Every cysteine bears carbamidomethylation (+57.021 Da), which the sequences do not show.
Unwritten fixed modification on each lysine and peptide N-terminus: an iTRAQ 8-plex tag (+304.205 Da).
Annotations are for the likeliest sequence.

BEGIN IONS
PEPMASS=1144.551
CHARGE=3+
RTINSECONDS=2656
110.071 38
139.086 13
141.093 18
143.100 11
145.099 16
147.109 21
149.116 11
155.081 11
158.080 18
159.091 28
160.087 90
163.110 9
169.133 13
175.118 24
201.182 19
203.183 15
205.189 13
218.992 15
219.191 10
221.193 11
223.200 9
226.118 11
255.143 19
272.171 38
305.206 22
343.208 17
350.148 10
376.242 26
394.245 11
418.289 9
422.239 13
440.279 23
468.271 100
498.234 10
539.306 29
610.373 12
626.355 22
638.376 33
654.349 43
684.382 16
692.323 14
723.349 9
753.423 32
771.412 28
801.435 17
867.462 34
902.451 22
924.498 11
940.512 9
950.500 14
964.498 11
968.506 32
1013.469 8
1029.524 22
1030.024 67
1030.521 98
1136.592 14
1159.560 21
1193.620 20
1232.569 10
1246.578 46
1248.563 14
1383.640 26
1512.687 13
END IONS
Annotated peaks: 175.118 y1 +R, 272.171 y2 +P, 343.208 y3 +A, 684.382 y7, 771.412 y8 +S, 902.451 y9 +M, 1030.521 y10 +Q, 1159.560 y11 +E, 1246.578 y12 +S, 1383.640 y13 +H, 692.323 y13^2+, 1512.687 y14 +E, 1232.569 y23^2+, 468.271 b1 +Y, 654.349 b2 +W, 753.423 b3 +V, 867.462 b4 +N, 968.506 b5 +T, 1136.592 b7 +PA, 1193.620 b8 +G, 255.143 y2-NH3, 1013.469 y10-NH3, 950.500 b5-H2O, 440.279 a1, 626.355 a2, 940.512 a5, 155.081 internal-GP, 226.118 internal-PAG, 422.239 internal-PAGPV, 498.234 internal-PVWD, 110.071 imm. H, 159.091 imm. W
Peptide candidates:
- YWVNTPAGPVWDTQEHSEQMSGGNLAPR (99%)
Modified residues: only the fixed ones | Theoretical neutral mass: 3430.6307 Da | Intensity explained: 58% | Backbone bonds with an ion: 18 of 27 | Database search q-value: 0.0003 | Source protein: Protein containing Polysaccharide lyase family 8, central (C7M84_023750, A0A423U2Y7) | Species: Penaeus vannamei

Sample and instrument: The origin of the sample is Penaeus vannamei. Protein digestion was performed with trypsin. Instrument used: Q Exactive HF.